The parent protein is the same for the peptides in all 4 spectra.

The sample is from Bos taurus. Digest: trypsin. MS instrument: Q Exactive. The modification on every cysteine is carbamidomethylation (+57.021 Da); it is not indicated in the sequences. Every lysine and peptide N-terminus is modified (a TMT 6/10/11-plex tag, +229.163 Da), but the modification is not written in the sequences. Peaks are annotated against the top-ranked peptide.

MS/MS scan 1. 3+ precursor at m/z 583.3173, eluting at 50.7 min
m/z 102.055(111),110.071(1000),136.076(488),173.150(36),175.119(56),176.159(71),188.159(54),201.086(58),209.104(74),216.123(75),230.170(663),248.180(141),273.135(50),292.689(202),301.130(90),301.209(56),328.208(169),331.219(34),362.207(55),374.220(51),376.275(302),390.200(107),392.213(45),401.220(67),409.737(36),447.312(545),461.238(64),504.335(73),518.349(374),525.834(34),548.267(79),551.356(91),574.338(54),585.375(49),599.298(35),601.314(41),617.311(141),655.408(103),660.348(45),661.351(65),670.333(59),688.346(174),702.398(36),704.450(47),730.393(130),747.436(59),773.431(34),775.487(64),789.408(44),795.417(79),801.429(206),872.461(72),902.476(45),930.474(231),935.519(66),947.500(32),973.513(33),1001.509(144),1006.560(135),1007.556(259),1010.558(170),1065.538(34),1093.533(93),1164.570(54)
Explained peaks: y_2 = 447.312, y_3 = 518.349, y_4 = 655.408, y_4^2 = 328.208, y_5^2 = 409.737, b_5 = 617.311, b_6 = 730.393, b_7 = 801.429, b_8 = 930.474, b_9 = 1093.533, b_5-H2O = 599.298, a_1 = 331.219, a_6 = 702.398, a_7 = 773.431, a_8 = 902.476, a_9 = 1065.538, AE internal = 201.086, HA internal = 209.104, YH-CO internal = 273.135, YH internal = 301.130, imm. E = 102.055, imm. H = 110.071, imm. Y = 136.076, whole tag = 230.170
Assignment: EGGGSLAEYHAKA
ID confidence: firm

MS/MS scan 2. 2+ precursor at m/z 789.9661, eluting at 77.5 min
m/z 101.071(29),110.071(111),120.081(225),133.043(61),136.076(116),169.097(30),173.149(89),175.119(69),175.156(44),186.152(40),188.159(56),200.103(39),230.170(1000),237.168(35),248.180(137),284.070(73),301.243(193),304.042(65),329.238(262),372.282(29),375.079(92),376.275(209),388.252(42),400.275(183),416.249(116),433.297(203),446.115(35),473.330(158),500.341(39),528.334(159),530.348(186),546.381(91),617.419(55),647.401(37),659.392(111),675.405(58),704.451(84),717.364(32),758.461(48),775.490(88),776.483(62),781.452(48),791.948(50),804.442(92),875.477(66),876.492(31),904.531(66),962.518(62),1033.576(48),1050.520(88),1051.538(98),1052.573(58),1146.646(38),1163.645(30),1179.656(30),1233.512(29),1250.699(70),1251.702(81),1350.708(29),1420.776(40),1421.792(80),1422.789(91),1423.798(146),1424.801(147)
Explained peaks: y_1 = 376.275, y_2 = 433.297, y_3 = 546.381, y_4 = 617.419, y_5 = 704.451, y_6 = 775.490, y_6^2 = 388.252, y_7 = 904.531, y_9 = 1179.656, y_10 = 1250.699, b_1 = 329.238, b_2 = 400.275, b_3 = 528.334, b_4 = 675.405, b_5 = 804.442, b_6 = 875.477, b_7 = 962.518, b_9 = 1146.646, y_6-NH3 = 758.461, a_1 = 301.243, a_2 = 372.282, a_3 = 500.341, p-NH3^2 = 781.452, imm. Q = 101.071, imm. F = 120.081, whole tag = 230.170, y_10 M+1 = 1251.702
Assignment: VAQFEASALGK
ID confidence: firm

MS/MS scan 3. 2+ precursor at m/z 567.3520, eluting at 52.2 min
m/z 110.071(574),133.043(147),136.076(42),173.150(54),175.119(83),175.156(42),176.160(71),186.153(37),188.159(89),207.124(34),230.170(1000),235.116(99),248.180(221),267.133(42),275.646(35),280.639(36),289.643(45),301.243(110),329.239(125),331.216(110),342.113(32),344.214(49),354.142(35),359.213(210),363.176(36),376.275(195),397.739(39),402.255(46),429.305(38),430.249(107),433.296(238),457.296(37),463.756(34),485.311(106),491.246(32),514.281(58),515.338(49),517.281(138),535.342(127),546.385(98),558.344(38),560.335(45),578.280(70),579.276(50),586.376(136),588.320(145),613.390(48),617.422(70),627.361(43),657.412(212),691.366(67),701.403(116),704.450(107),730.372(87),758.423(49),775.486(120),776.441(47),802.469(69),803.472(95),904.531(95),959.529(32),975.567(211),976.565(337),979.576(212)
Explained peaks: y_1 = 376.275, y_2 = 433.296, y_3 = 546.385, y_4 = 617.422, y_5 = 704.450, y_6 = 775.486, b_1 = 359.213, b_2 = 430.249, b_3 = 517.281, b_4 = 588.320, b_5 = 701.403, b_6 = 758.423, y_5-NH3^2 = 344.214, a_1 = 331.216, a_2 = 402.255, p-H2O^2 = 558.344, whole tag = 230.170
Assignment: EASALGK
ID confidence: firm

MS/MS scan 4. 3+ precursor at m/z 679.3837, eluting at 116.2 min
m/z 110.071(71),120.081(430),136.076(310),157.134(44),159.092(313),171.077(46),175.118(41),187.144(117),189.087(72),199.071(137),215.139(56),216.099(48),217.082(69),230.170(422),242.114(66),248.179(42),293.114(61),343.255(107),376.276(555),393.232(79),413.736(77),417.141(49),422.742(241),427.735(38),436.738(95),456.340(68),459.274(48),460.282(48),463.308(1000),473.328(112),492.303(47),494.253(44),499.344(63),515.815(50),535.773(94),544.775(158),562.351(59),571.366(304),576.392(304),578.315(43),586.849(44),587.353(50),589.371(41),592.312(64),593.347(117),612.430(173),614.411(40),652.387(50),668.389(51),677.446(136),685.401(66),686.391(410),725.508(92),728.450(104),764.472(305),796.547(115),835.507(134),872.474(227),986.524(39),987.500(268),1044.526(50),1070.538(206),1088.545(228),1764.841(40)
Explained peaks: y_1 = 376.276, y_2 = 463.308, y_3 = 576.392, y_4 = 677.446, y_5 = 764.472, y_6 = 835.507, b_1 = 343.255, b_2 = 456.340, b_3 = 571.366, b_4 = 686.391, b_5 = 872.474, b_6 = 987.500, b_7 = 1088.545, b_7-H2O = 1070.538, ST-H2O internal = 171.077, TL-CO internal = 187.144, ST internal = 189.087, DT-H2O internal = 199.071, TL internal = 215.139, DT internal = 217.082, DN(+0.98)W internal = 417.141, imm. W = 159.092, whole tag = 230.170
Assignment: LLDN(+0.98)WDTLASTLSK
ID confidence: firm

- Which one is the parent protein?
  Apolipoprotein A-I (APOA1, P15497).

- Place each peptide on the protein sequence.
  VAQFEASALGK (53-63), EASALGK (57-63), LLDNWDTLASTLSK (69-82), EGGGSLAEYHAKA (206-218).

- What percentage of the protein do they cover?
  covered=38; length=265 residues; coverage=14%